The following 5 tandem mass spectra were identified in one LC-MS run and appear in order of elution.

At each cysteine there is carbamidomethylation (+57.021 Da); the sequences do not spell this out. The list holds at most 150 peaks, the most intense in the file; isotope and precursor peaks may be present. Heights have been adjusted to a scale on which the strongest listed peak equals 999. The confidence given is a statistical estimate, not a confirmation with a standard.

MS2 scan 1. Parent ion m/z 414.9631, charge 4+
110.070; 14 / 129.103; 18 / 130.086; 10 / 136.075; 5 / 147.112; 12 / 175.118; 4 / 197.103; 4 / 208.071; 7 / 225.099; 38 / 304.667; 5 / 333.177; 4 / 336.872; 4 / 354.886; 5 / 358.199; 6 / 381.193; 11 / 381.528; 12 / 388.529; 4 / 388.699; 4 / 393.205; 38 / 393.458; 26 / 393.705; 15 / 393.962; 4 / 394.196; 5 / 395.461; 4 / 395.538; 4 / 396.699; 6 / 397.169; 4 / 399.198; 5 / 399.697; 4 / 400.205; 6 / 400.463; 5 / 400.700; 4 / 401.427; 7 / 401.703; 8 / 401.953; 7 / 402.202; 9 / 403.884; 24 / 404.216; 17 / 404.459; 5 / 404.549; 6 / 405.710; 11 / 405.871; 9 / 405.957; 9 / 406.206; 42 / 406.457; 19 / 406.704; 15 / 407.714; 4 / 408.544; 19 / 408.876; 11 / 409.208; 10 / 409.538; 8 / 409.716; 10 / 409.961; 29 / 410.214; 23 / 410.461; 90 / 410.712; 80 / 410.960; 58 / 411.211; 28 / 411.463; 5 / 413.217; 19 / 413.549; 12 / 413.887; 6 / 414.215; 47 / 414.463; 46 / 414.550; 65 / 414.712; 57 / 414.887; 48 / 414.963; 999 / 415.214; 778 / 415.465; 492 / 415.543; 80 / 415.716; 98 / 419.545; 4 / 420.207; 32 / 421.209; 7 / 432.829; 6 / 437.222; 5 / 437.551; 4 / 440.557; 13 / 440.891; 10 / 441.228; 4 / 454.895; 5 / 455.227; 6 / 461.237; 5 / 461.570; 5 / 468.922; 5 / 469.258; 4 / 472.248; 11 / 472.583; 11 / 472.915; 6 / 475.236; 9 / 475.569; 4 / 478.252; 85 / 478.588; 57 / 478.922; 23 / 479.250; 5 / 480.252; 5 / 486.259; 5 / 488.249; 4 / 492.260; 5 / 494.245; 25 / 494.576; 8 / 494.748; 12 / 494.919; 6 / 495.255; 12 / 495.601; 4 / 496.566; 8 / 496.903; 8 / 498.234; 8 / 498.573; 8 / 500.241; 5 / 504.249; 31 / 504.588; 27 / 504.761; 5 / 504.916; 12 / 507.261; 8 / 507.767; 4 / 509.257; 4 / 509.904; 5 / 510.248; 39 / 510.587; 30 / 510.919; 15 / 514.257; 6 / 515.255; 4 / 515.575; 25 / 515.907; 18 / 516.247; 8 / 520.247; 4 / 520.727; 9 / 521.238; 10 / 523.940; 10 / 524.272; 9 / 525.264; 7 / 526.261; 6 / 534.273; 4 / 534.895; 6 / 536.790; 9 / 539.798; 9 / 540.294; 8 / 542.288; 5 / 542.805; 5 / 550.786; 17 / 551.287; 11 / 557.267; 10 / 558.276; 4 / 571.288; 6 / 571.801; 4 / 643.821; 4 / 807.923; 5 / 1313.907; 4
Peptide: SHLNRHQNIHSGEK
Probability: 99%
Molecular formula: C68H109N27O22
Bonds covered: 11 of 13
Precursor neutral mass: 1655.823 Da
Fragment annotation: imm(H) (110.070), y1-H2O (129.103), y1-NH3 (130.086), y1 (147.112), a2 (197.103), b2 (225.099), b5 2+ (304.667), y3 (333.177), y13 4+ (393.205), y13 4+ iso1 (393.458), y13 4+ iso2 (393.705), y4-H2O (402.202), parent-H2O 4+ (410.461), parent-NH3 4+ (410.712), parent-NH3 4+ iso1 (410.960), parent-NH3 4+ iso2 (411.211), parent-NH3 4+ iso3 (411.463), b10 3+ (413.217), b10 3+ iso1 (413.549), b10 3+ iso2 (413.887), parent 4+ (414.963), parent 4+ iso1 (415.214), parent 4+ iso2 (415.465), parent 4+ iso3 (415.716), y4 (420.207), y4 iso1 (421.209), b7 2+ (437.222), y11 3+ (440.557), y11 3+ iso1 (440.891), y11 3+ iso2 (441.228), b12 3+ (461.237), b12 3+ iso1 (461.570), y12 3+ (478.252), y12 3+ iso1 (478.588), y12 3+ iso2 (478.922), b8 2+ (494.245), b8 2+ iso1 (494.748), b13 3+ (504.249), b13 3+ iso1 (504.588), y13 3+ (523.940), y13 3+ iso1 (524.272), y9 2+ (525.264), b9 2+ (550.786), b9 2+ iso1 (551.287), y5 (557.267)

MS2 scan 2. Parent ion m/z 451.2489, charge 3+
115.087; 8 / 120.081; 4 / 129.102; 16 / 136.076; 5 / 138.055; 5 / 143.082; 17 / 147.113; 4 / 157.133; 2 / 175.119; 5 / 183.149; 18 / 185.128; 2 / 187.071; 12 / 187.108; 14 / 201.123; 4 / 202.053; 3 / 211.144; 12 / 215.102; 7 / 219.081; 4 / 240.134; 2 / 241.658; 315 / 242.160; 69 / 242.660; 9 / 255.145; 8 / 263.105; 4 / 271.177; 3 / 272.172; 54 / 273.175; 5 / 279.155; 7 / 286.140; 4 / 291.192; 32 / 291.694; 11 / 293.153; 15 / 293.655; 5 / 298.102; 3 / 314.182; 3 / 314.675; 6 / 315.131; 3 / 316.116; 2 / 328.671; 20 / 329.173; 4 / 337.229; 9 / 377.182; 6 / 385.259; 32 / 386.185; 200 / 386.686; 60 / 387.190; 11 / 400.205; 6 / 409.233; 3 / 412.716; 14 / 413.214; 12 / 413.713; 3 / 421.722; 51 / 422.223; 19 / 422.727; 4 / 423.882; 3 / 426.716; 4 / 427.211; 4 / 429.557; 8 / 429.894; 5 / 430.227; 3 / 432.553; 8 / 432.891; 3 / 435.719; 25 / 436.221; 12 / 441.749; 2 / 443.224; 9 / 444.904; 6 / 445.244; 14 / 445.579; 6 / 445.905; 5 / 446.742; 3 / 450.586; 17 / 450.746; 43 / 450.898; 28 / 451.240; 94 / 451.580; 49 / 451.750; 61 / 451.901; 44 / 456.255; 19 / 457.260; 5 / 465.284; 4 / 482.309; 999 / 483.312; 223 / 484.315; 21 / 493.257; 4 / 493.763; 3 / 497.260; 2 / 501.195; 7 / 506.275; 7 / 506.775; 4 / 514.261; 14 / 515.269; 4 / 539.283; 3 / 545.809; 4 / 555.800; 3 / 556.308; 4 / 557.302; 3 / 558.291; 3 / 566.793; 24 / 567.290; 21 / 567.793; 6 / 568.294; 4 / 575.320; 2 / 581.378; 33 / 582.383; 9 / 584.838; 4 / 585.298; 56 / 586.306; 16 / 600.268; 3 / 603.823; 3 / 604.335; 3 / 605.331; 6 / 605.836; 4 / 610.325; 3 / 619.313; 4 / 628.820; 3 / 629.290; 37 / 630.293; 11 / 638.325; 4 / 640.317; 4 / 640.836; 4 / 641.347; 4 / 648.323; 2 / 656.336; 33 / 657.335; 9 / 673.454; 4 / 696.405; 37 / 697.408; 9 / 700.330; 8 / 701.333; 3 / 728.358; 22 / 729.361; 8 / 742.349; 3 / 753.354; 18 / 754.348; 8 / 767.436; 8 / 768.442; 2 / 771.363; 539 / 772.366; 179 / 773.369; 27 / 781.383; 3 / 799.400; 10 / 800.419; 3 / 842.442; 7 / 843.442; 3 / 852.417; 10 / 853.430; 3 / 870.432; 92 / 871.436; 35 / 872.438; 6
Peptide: AAKGGAEADVPLPR
Probability: 99%
Molecular formula: C58H98N18O19
Bonds covered: 10 of 13
Precursor neutral mass: 1350.725 Da
Fragment annotation: a2 (115.087), b2 (143.082), y1 (175.119), int PL-CO (183.149), int AD (187.071), int DV-CO (187.108), int PL (211.144), int DV (215.102), y4 2+ (241.658), y4 2+ iso1 (242.160), y4 2+ iso2 (242.660), y2-NH3 (255.145), b3 (271.177), y2 (272.172), y2 iso1 (273.175), int ADV (286.140), y5 2+ (291.192), y5 2+ iso1 (291.694), b7 2+ (293.153), b7 2+ iso1 (293.655), int EAD-H2O (298.102), int AKGG (314.182), int GGAE (315.131), int EAD (316.116), b8 2+ (328.671), b8 2+ iso1 (329.173), b9-H2O 2+ (377.182), y3 (385.259), b9 2+ (386.185), b9 2+ iso1 (386.686), b9 2+ iso2 (387.190), b10-H2O 2+ (426.716), b10 2+ (435.719), b10 2+ iso1 (436.221), parent-H2O 3+ (445.244), parent-H2O 3+ iso1 (445.579), b6 (456.255), b6 iso1 (457.260), y4-NH3 (465.284), y4 (482.309), y4 iso1 (483.312), y4 iso2 (484.315), a7 (557.302), y5 (581.378), y5 iso1 (582.383), b7 (585.298), b7 iso1 (586.306), y12 2+ (605.331), y12 2+ iso1 (605.836), b8-H2O (638.325), b8 (656.336), b8 iso1 (657.335), y6 (696.405), y6 iso1 (697.408), b9-H2O (753.354), y7 (767.436), y7 iso1 (768.442), b9 (771.363), b9 iso1 (772.366), b9 iso2 (773.369), a10 (842.442), a10 iso1 (843.442), b10-H2O (852.417), b10 (870.432), b10 iso1 (871.436), b10 iso2 (872.438)

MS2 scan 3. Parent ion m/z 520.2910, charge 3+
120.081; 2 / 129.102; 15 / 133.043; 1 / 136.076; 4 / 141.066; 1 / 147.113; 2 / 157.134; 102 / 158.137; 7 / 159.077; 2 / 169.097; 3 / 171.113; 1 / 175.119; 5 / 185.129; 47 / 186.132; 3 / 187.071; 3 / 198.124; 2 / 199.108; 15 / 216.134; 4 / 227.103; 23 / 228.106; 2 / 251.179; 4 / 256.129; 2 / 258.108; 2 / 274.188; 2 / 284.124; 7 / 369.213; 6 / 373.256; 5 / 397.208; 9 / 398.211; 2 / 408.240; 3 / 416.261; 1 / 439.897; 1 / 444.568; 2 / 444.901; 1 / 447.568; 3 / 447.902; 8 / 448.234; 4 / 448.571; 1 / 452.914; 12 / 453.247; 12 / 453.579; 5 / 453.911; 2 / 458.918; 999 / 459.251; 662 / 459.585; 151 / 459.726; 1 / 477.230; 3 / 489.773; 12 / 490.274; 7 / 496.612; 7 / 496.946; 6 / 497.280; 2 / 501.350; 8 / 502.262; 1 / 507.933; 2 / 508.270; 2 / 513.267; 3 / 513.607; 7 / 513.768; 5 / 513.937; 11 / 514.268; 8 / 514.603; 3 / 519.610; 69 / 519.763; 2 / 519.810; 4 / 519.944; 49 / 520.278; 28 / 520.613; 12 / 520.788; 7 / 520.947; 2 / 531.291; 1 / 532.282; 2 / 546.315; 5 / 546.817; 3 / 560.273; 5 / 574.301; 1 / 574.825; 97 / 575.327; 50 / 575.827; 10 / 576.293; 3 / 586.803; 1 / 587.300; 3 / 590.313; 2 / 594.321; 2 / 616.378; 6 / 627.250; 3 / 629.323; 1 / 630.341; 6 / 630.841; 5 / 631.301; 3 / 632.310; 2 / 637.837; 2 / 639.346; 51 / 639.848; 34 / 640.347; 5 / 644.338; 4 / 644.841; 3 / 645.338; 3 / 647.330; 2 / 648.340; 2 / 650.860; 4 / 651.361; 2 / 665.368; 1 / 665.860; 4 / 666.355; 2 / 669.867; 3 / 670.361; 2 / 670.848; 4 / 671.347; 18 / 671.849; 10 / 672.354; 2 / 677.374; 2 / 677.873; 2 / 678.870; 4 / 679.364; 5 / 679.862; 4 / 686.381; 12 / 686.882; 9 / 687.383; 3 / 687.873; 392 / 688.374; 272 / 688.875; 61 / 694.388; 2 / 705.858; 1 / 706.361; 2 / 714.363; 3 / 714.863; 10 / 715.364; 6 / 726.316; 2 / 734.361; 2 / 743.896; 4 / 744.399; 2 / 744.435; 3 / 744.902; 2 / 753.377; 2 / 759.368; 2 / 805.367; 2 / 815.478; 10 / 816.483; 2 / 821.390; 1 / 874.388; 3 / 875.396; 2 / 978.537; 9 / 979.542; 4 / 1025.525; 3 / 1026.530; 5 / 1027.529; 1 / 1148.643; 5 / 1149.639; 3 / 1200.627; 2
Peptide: ALPEGLYAQDKVVR
Probability: 90%
Molecular formula: C70H115N19O21
Bonds covered: 13 of 13
Precursor neutral mass: 1557.851 Da
Fragment annotation: imm(Y) (136.076), a2 (157.134), a2 iso1 (158.137), y1 (175.119), b2 (185.129), b2 iso1 (186.132), y4 2+ (251.179), y2 (274.188), int PEG (284.124), y3 (373.256), int LPEG (397.208), int LPEG iso1 (398.211), y7 2+ (408.240), y12 3+ (458.918), y12 3+ iso1 (459.251), y12 3+ iso2 (459.585), y8 2+ (489.773), y8 2+ iso1 (490.274), y13 3+ (496.612), y13 3+ iso1 (496.946), y13 3+ iso2 (497.280), y4 (501.350), y9 2+ (546.315), y9 2+ iso1 (546.817), int PEGLY (560.273), y10 2+ (574.825), y10 2+ iso1 (575.327), y10 2+ iso2 (575.827), y5 (616.378), y11-H2O 2+ (630.341), y11-H2O 2+ iso1 (630.841), y11 2+ (639.346), y11 2+ iso1 (639.848), y11 2+ iso2 (640.347), y12-H2O 2+ (678.870), y12-NH3 2+ (679.364), y12-NH3 2+ iso1 (679.862), y12 2+ (687.873), y12 2+ iso1 (688.374), y12 2+ iso2 (688.875), y6 (744.435), y7 (815.478), y7 iso1 (816.483), y8 (978.537), y8 iso1 (979.542), y10 (1148.643), y10 iso1 (1149.639)

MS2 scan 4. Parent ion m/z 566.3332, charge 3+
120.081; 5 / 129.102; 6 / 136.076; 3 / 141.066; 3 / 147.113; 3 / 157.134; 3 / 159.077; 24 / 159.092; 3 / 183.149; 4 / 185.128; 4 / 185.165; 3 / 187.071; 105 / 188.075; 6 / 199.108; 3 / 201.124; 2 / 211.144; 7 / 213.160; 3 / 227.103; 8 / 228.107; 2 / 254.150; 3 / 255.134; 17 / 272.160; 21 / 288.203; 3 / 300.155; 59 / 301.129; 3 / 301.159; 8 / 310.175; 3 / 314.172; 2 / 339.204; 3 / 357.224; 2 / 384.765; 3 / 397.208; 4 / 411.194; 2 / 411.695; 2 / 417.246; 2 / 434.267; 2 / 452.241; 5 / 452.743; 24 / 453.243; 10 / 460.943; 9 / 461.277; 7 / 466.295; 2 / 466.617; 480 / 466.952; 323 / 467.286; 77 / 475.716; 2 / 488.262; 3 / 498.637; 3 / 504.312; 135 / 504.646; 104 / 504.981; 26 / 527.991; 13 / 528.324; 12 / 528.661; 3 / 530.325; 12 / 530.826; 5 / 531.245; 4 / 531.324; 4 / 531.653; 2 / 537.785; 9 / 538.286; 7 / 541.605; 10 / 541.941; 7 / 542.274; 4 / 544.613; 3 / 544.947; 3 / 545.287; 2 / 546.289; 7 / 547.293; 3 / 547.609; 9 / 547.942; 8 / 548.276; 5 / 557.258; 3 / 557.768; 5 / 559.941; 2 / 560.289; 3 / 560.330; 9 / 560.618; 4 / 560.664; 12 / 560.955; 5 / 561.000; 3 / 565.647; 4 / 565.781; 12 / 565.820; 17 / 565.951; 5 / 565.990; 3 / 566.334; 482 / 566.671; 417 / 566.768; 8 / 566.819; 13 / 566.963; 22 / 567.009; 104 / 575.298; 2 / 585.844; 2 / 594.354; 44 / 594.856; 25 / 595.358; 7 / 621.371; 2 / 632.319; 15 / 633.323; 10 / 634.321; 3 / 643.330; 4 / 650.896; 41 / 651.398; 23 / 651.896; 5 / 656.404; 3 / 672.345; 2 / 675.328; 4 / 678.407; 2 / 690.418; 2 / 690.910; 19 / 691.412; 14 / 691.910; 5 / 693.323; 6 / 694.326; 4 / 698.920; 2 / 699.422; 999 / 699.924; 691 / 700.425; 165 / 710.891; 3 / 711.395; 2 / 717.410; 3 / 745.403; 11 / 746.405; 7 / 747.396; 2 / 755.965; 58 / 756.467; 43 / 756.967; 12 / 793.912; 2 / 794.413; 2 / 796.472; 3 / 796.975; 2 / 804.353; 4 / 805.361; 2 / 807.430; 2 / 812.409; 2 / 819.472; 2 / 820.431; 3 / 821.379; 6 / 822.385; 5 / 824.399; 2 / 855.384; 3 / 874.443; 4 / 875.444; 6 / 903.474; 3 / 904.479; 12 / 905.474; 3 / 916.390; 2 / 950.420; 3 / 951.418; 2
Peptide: DALPLQQYKLVRPR
Probability: 90%
Molecular formula: C77H129N23O20
Bonds covered: 8 of 13
Precursor neutral mass: 1695.978 Da
Fragment annotation: imm(Y) (136.076), int AL-CO (157.134), a2 (159.077), int LP-CO (183.149), int AL (185.128), int LV-CO (185.165), b2 (187.071), b2 iso1 (188.075), int LP (211.144), int LV (213.160), a3 (272.160), b3 (300.155), b3 iso1 (301.159), int PLQ (339.204), y6 2+ (384.765), b4 (397.208), y7 2+ (466.295), y11 3+ (466.617), y11 3+ iso1 (466.952), y11 3+ iso2 (467.286), y12 3+ (504.312), y12 3+ iso1 (504.646), y12 3+ iso2 (504.981), y13 3+ (527.991), y13 3+ iso1 (528.324), y13 3+ iso2 (528.661), y8 2+ (530.325), y8 2+ iso1 (530.826), y8 2+ iso2 (531.324), parent-H2O 3+ (560.330), parent-H2O 3+ iso1 (560.664), parent-H2O 3+ iso2 (561.000), parent 3+ (566.334), parent 3+ iso1 (566.671), y9-NH3 2+ (585.844), y9 2+ (594.354), y9 2+ iso1 (594.856), y9 2+ iso2 (595.358), y10 2+ (650.896), y10 2+ iso1 (651.398), y10 2+ iso2 (651.896), y11-NH3 2+ (690.910), y11-NH3 2+ iso1 (691.412), y11-NH3 2+ iso2 (691.910), y11 2+ (699.422), y11 2+ iso1 (699.924), y11 2+ iso2 (700.425), y12 2+ (755.965), y12 2+ iso1 (756.467), y12 2+ iso2 (756.967)

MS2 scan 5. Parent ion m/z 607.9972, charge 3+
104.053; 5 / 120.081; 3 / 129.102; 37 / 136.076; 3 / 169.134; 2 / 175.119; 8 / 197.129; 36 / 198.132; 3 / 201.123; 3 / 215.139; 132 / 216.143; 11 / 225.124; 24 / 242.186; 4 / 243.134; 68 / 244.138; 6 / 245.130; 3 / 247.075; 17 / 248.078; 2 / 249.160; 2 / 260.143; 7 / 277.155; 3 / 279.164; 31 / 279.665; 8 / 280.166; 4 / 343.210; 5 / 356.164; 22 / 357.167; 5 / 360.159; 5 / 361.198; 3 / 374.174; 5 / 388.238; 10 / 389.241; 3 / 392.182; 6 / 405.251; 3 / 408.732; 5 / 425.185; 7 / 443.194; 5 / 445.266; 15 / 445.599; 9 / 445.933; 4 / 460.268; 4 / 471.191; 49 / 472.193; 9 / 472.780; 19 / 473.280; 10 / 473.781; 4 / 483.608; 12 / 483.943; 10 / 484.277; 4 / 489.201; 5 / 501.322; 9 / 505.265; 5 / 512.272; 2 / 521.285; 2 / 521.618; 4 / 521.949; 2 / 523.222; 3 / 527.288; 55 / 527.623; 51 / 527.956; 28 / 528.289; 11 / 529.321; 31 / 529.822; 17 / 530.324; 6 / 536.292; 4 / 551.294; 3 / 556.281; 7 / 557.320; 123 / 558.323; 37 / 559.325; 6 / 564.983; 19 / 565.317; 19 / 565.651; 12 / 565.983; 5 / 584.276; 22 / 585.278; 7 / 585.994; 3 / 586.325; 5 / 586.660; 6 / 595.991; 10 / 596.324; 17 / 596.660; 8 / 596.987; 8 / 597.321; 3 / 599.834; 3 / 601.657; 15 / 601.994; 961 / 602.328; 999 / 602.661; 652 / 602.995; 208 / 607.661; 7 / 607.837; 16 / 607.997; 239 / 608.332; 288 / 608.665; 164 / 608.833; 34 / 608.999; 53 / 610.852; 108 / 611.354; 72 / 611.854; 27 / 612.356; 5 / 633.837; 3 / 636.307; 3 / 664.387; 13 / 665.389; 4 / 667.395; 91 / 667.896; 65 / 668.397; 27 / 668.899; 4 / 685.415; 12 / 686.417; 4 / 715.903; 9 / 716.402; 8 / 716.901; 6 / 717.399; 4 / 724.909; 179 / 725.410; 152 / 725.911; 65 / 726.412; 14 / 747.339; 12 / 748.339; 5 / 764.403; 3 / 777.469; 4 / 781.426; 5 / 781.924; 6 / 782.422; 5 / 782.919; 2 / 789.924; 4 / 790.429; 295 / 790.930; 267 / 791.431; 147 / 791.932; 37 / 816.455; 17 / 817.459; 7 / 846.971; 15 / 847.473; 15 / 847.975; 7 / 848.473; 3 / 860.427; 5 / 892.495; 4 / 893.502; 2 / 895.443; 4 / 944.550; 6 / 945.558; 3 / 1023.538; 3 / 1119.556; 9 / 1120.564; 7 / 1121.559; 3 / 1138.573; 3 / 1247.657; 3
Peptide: ELMDLYLKMKPVWR
Probability: 99%
Molecular formula: C85H136N20O20S2
Bonds covered: 13 of 13
Precursor neutral mass: 1820.970 Da
Fragment annotation: imm(M) (104.053), imm(Y) (136.076), int PV-CO (169.134), y1 (175.119), int PV (197.129), int PV iso1 (198.132), a2 (215.139), a2 iso1 (216.143), b2-H2O (225.124), int LK (242.186), b2 (243.134), b2 iso1 (244.138), int LM (245.130), int MD (247.075), int MD iso1 (248.078), int LY-CO (249.160), int KM (260.143), int LY (277.155), y4 2+ (279.164), y4 2+ iso1 (279.665), y4 2+ iso2 (280.166), y5 2+ (343.210), b3-H2O (356.164), b3-H2O iso1 (357.167), int LMD (360.159), y2 (361.198), b3 (374.174), int KMK (388.238), int KMK iso1 (389.241), int DLY (392.182), int YLK (405.251), y6 2+ (408.732), y3 (460.268), b4-H2O (471.191), b4-H2O iso1 (472.193), y7 2+ (472.780), y7 2+ iso1 (473.280), y7 2+ iso2 (473.781), y11 3+ (483.608), y11 3+ iso1 (483.943), y11 3+ iso2 (484.277), b4 (489.201), int LKMK (501.322), int DLYL (505.265), int MDLY (523.222), y12 3+ (527.288), y12 3+ iso1 (527.623), y12 3+ iso2 (527.956), y12 3+ iso3 (528.289), y8 2+ (529.321), y8 2+ iso1 (529.822), y8 2+ iso2 (530.324), int YLKM (536.292), y4 (557.320), y4 iso1 (558.323), y4 iso2 (559.325), y13 3+ (564.983), y13 3+ iso1 (565.317), y13 3+ iso2 (565.651), y13 3+ iso3 (565.983), b5-H2O (584.276), b5-H2O iso1 (585.278), parent-H2O 3+ (601.994), parent-H2O 3+ iso1 (602.328), parent-H2O 3+ iso2 (602.661), parent-H2O 3+ iso3 (602.995), parent 3+ (607.997), parent 3+ iso1 (608.332), parent 3+ iso2 (608.665), parent 3+ iso3 (608.999), y9 2+ (610.852), y9 2+ iso1 (611.354), y9 2+ iso2 (611.854), y9 2+ iso3 (612.356), y10 2+ (667.395), y10 2+ iso1 (667.896), y10 2+ iso2 (668.397), y10 2+ iso3 (668.899), y5 (685.415), y5 iso1 (686.417), y11-H2O 2+ (715.903), y11-H2O 2+ iso1 (716.402), y11-H2O 2+ iso2 (716.901), y11-H2O 2+ iso3 (717.399), y11 2+ (724.909), y11 2+ iso1 (725.410), y11 2+ iso2 (725.911), y11 2+ iso3 (726.412), b6-H2O (747.339), b6-H2O iso1 (748.339), y12-H2O 2+ (781.426), y12-H2O 2+ iso1 (781.924), y12-H2O 2+ iso2 (782.422), y12-H2O 2+ iso3 (782.919), y12 2+ (790.429), y12 2+ iso1 (790.930), y12 2+ iso2 (791.431), y12 2+ iso3 (791.932), y6 (816.455), y6 iso1 (817.459), y13 2+ (846.971), y13 2+ iso1 (847.473), y13 2+ iso2 (847.975), y13 2+ iso3 (848.473), b7-H2O (860.427), y7 (944.550), y7 iso1 (945.558), b9-H2O (1119.556), b9-H2O iso1 (1120.564), b9-H2O iso2 (1121.559), b10-H2O (1247.657)

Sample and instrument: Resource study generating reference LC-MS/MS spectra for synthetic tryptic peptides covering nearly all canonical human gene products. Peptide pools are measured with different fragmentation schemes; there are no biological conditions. Sample details: run type: standard. The fragments were produced by HCD. No biological sample was used; the peptides were synthesised.